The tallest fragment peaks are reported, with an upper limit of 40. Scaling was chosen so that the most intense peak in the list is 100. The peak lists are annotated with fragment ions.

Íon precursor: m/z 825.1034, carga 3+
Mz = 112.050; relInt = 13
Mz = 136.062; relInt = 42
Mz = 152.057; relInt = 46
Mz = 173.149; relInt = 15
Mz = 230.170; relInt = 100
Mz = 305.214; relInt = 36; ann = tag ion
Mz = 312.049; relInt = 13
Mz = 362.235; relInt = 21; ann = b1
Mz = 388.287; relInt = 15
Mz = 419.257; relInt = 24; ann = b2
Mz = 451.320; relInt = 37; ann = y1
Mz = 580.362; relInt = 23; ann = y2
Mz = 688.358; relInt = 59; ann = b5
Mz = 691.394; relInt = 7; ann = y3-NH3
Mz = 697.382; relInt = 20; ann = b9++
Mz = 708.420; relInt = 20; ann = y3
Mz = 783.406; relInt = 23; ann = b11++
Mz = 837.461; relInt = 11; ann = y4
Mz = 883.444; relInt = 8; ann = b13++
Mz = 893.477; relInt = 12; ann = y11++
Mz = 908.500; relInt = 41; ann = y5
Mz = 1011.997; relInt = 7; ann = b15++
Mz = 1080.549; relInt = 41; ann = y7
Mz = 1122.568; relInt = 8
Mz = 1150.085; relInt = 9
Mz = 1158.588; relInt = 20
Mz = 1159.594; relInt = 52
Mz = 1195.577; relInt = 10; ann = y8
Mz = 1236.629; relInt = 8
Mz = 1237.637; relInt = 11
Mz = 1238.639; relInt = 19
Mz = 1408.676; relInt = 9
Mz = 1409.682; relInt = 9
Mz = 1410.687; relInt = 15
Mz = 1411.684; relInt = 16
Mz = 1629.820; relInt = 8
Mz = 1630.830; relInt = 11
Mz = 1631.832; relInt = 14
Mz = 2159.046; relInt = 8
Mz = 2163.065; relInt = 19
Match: (tmtpro)-GGPGDTGK(tmtpro)DGDAEQEK(tmtpro)
Estimated probability: 0.99
Calculated monoisotopic mass: 2472.2914 Da
Share of listed intensity explained: 46%
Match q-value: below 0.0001
Species: Homo sapiens
Observed mass: 2472.288 Da
Order taken from the database: P3-D5, T6-K8, G10-D11

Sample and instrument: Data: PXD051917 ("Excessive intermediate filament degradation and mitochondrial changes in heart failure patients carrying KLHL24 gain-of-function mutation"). Material from Homo sapiens was analysed. The sample was digested using trypsin. Run on Orbitrap Exploris 480, fragmented with HCD.